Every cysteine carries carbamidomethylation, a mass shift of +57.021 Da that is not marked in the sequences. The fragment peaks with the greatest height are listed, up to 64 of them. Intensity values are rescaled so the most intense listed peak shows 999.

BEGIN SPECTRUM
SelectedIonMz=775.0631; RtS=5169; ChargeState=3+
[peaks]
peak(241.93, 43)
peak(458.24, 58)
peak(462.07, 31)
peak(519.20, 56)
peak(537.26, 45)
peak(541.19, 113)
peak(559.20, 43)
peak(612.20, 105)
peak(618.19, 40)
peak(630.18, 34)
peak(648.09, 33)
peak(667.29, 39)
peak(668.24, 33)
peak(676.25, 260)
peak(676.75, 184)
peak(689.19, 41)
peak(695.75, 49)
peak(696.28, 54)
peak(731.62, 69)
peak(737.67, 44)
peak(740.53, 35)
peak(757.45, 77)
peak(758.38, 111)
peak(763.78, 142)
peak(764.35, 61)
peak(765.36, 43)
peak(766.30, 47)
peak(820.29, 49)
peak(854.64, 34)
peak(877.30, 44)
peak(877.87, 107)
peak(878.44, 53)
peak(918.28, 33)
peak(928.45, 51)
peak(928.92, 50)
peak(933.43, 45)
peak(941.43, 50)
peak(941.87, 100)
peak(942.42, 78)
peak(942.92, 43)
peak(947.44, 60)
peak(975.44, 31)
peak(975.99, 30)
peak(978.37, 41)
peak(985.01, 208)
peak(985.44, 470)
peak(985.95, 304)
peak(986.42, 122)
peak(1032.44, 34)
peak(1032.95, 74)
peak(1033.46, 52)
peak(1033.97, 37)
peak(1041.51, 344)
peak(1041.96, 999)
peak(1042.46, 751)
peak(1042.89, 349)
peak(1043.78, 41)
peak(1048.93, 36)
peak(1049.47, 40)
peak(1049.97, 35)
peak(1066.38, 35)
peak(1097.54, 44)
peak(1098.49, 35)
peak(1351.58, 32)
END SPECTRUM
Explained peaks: y4 (519.20), y15 2+ (877.87), y16 2+ +Q (941.87), y17 2+ +S (985.44), y18 2+ +L (1041.96), b8 (933.43), y14-H2O 3+ (541.19), b18-H2O 2+ (985.95), a7 (758.38)
Best candidate: LQLSQDTFGPIKDDFVLACR, almost certain, 99%
Calculated monoisotopic mass: 2322.1678 Da; Precursor mass error: -0.1 ppm; Matched intensity: 34%; Backbone bonds with an ion: 6 of 19; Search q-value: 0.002; Observed mass: 2322.167 Da; Residues whose order the peaks leave open: L1-Q2, D6-F8, G9-V16, L17-R20

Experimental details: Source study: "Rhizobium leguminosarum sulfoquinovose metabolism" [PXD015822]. The sample material stems from Rhizobium cf. leguminosarum. The peptides come from proteins digested with trypsin. Fragmentation was carried out by CID, with LTQ Orbitrap Elite as the instrument. Fragment masses are of low resolution, good to about 0.5 m/z.